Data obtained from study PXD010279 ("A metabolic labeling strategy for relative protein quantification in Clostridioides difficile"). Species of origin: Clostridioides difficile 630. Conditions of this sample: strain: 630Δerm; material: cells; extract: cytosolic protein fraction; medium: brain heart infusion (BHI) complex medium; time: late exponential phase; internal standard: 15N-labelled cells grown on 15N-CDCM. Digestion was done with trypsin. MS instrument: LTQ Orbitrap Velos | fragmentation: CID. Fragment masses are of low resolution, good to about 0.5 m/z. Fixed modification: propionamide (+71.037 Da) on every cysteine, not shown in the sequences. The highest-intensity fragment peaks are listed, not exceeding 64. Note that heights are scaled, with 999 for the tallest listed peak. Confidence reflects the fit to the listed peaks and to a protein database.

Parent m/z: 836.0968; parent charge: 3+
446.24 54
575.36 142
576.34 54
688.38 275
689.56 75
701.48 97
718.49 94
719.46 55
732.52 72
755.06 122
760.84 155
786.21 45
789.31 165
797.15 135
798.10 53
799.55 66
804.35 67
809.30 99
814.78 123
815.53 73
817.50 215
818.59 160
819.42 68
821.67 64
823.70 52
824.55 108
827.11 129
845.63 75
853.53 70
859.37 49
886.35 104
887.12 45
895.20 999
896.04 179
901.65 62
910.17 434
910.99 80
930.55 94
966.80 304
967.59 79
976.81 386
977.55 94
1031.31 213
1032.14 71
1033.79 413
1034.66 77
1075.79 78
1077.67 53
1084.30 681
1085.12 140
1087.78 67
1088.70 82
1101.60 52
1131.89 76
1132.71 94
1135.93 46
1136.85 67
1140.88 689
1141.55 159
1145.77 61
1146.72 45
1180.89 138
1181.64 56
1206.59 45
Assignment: LIITNYPEDKIEM(ox)LEIENNAK (prob. 0.99)
Modifications: oxidation on M13
Formula: C110H180N26O38S
Monoisotopic mass: 2505.2673 Da
Mass error: +0.5 ppm
Bond coverage: 13 of 20
From protein: Glutamine--tRNA ligase (glnS, Q188C8)
Protein positions: 350-370
Taxon: Clostridioides difficile
Observed mass: 2505.269 Da
Order not shown by the fragments: P7-I11, N18-A20
Peak assignments:
446.24  y4
575.36  y5
688.38  y6
817.50  y7
930.55  y8
1077.67  y9
1206.59  y10
895.20  y15^2
976.81  y16^2
1033.79  y17^2
1084.30  y18^2
1140.88  y19^2
760.84  y19^3
718.49  b6
789.31  b13^2
845.63  b14^2
910.17  b15^2
966.80  b16^2
1031.31  b17^2
1180.89  b20^2
799.55  y7-H2O
701.48  b6-NH3
576.34  y5+i
689.56  y6+i
719.46  b6+i